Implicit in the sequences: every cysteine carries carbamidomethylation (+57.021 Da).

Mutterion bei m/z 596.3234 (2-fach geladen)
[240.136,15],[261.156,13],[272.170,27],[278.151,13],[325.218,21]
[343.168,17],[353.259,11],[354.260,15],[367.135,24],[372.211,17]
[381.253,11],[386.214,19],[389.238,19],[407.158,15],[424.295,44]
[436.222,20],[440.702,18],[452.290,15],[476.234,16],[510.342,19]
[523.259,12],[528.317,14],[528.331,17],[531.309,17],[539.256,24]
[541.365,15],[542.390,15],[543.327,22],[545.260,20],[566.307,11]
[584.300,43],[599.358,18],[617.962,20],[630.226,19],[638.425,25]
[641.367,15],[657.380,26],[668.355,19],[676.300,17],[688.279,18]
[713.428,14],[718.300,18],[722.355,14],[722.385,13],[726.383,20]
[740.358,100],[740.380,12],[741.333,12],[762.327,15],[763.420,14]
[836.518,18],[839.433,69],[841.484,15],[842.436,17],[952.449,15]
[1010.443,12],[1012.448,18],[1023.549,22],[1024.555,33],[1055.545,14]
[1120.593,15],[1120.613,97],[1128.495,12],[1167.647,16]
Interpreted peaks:
278.151  y2 +MK
740.358  y6
839.433  y7 +V
1023.549  y9 +AL
1120.613  y10 +P
240.136  b3 +APA
452.290  b5 +LV
599.358  b6 +F
722.355  y6-18
424.295  a5
381.253  int(PALV)
528.317  int(PALVF)
Likeliest peptide: APALVFLSDMK (confidence 0.99)
Calculated monoisotopic mass: 1190.6369 Da
Intensity explained: 32%
Cleavages seen: 7 of 10
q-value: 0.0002
From protein: glutathione-specific gamma-glutamylcyclotransferase (CCNA_02303, A0A0H3CAC2)
Position in protein: 110-120
Organism: Caulobacter vibrioides
Observed mass: 1190.632 Da
Residues whose order the peaks leave open: L7-D9, M10-K11

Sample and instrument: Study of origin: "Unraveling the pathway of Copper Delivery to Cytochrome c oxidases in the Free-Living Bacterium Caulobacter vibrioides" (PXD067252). Species of origin: Caulobacter vibrioides NA1000. Conditions of this sample: strain: NA1000; material: whole cells. The proteins had been digested by trypsin. Measured on timsTOF Pro.